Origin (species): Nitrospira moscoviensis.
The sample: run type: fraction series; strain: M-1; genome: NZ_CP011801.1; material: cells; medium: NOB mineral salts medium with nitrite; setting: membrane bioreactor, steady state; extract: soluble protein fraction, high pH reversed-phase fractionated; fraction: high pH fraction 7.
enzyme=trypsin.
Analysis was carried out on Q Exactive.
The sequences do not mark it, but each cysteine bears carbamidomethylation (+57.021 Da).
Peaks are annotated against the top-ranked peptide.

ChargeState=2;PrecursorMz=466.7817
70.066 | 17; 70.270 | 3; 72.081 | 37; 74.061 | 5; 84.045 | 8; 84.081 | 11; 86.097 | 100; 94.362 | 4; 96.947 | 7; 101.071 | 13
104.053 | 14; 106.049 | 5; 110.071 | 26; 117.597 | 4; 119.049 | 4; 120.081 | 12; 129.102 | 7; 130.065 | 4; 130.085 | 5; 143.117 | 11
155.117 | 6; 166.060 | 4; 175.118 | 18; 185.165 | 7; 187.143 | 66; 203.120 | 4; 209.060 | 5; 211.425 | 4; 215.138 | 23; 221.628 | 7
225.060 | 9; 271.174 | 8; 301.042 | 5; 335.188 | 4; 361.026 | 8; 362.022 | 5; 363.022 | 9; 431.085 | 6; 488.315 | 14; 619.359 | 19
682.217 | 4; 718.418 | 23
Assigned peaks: 72.081 imm(V), 74.061 a1, 86.097 imm(L/I), 104.053 imm(M), 175.118 y1, 187.143 a2, 215.138 b2, 271.174 y2-17, 488.315 y4, 619.359 y5, 718.418 y6
Ranked matches: {"TLVMSILR": "firm"}
Modified residues: none
Molecular formula: C41H77N11O11S
Calculated mass: 931.5525 Da
Precursor mass error: -3.9 ppm
Share of listed intensity explained: 59%
Backbone bonds with an ion: 4 of 7
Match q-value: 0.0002
Measured neutral mass: 931.549 Da
Residues the ladder does not order: T1-L2, S5-L7